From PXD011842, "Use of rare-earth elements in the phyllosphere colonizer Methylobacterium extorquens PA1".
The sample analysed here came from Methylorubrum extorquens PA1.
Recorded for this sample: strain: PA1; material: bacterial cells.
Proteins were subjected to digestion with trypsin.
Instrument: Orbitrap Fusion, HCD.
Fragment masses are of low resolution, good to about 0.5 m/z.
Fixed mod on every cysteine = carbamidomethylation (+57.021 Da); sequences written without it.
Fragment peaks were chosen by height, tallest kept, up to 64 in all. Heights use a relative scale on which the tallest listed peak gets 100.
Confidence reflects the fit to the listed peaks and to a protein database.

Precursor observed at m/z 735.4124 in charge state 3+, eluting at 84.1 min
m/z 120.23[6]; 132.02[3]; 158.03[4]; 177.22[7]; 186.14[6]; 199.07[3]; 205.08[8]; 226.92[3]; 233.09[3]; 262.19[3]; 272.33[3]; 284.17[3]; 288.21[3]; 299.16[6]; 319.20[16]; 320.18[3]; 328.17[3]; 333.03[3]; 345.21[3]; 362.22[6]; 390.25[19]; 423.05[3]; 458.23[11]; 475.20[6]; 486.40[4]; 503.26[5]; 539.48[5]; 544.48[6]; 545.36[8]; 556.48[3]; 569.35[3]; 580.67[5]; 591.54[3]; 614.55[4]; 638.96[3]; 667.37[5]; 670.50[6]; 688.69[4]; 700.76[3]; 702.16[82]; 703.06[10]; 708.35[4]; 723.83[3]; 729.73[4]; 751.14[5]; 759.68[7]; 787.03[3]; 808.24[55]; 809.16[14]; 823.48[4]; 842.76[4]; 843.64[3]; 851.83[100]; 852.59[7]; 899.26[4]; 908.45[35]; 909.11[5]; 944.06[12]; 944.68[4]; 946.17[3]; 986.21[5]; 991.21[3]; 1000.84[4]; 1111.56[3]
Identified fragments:
y3 +VAR 345.21
y4 +I 458.23
y6 +VL 670.50
y13 2+ 702.16
y15 2+ +PD 808.24
y16 2+ +S 851.83
y17 2+ +L 908.45
b2 +GF 205.08
b3 +N 319.20
b4 +A 390.25
b5 +L 503.26
y3-NH3 328.17
imm. F 120.23
Leading candidate: GFNALSPDGPIPRPDVLIVAR (99%)
Elemental formula: C100H162N28O28 | Theoretical neutral mass: 2203.2113 Da | Cleavages seen: 9 of 20 | Taxon: Methylorubrum extorquens | Observed mass: 2203.215 Da